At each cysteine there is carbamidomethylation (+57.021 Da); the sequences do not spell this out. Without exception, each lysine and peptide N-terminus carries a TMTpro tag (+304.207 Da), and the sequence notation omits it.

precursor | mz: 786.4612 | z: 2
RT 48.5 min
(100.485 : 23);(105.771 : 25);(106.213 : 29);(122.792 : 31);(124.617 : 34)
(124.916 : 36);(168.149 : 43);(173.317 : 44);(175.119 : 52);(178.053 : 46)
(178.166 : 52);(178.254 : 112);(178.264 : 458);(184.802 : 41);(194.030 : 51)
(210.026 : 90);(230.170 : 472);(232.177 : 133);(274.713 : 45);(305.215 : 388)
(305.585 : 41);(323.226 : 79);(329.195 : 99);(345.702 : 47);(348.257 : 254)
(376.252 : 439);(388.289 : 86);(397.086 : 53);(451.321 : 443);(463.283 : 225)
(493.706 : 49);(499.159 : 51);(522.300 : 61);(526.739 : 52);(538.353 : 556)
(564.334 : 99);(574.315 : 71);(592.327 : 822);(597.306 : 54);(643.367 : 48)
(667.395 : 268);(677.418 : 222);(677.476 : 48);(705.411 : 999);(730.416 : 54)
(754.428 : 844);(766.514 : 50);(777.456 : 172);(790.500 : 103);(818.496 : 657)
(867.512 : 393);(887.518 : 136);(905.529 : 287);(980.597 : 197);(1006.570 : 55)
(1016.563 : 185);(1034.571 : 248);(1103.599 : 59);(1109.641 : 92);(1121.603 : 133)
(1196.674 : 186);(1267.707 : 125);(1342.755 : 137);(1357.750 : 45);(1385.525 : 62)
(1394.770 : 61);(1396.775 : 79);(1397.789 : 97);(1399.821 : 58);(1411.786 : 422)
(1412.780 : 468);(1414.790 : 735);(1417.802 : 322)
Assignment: ASELISESK [0.99]
Mods: only the fixed ones
Molecular formula: C56[13C]14H120N12[15N]4O23
Precursor mass error: +1.0 ppm
Bond coverage: 8 of 8
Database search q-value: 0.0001
Source protein: Nebulin-related-anchoring protein (Nrap, Q80XB4)
Residues: 1192-1200
Protein's organism: Mus musculus
Measured neutral mass: 1570.908 Da
Fragment ions: cleaved tag at 305.215, a_1 at 348.257, b_1 at 376.252, y_1 at 451.321, b_2 at 463.283, y_2 at 538.353, a_3 at 564.334, b_3-H2O at 574.315, b_3 at 592.327, y_3 at 667.395, a_4 at 677.418, b_4 at 705.411, y_4 at 754.428, prec-H2O(2+) at 777.456, a_5 at 790.500, b_5 at 818.496, y_5 at 867.512, b_6-H2O at 887.518, b_6 at 905.529, y_6 at 980.597, a_7 at 1006.570, b_7-H2O at 1016.563, b_7 at 1034.571, b_8-H2O at 1103.599, y_7 at 1109.641, b_8 at 1121.603, y_8 at 1196.674

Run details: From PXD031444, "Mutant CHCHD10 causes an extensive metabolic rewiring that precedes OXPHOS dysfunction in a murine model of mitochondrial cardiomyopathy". Sample from Mus musculus. The protein sample was treated with trypsin for digestion. The spectra come from Orbitrap Fusion Lumos, and fragmentation was by HCD.